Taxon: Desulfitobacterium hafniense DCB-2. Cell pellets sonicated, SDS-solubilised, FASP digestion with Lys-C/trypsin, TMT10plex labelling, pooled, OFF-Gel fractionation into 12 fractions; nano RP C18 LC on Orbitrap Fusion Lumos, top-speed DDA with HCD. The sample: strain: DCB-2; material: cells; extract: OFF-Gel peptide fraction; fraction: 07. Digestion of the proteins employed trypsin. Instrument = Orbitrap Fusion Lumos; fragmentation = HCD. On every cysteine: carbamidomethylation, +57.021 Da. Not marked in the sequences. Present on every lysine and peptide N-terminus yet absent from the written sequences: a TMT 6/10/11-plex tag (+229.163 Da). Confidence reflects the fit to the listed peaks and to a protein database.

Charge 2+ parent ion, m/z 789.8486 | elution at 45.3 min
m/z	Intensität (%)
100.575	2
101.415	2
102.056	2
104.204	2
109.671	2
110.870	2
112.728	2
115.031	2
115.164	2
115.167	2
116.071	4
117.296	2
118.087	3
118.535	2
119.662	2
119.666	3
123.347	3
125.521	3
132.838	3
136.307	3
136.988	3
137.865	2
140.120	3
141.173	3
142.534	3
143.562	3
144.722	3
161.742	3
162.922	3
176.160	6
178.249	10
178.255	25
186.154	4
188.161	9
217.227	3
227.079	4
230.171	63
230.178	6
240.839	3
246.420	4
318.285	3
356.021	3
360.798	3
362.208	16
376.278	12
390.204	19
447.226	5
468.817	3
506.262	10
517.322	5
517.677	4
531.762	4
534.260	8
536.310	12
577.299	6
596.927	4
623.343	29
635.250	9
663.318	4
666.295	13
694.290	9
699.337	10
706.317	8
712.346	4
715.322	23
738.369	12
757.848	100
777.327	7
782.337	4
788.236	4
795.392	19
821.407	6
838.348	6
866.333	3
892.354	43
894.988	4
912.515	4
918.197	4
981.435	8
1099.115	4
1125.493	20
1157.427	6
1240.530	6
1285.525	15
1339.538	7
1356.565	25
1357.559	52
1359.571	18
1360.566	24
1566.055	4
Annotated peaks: 376.278 y1, 536.310 y2, 623.343 y3, 738.369 y4, 390.204 b1, 447.226 b2, 534.260 b3, 694.290 b4, 821.407 y5-CH4SO, 981.435 y6-CH4SO, 1125.493 y8-CH4SO, 777.327 b5-CH4SO, 892.354 b6-CH4SO, 362.208 a1, 506.262 a3, 666.295 a4, 757.848 prec-CH4SO 2+, 230.171 cleaved tag
Call: CGSCM[Oxidation]DSCK - secure, 99%
Elemental formula: C54[13C]8H105N15[15N]2O22S4
Calculated monoisotopic mass: 1577.6712 Da
Error: +7.2 ppm
Bonds covered: 8 of 8
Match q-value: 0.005
Protein's organism: Desulfitobacterium hafniense
Measured neutral mass: 1577.683 Da
Order taken from the database: none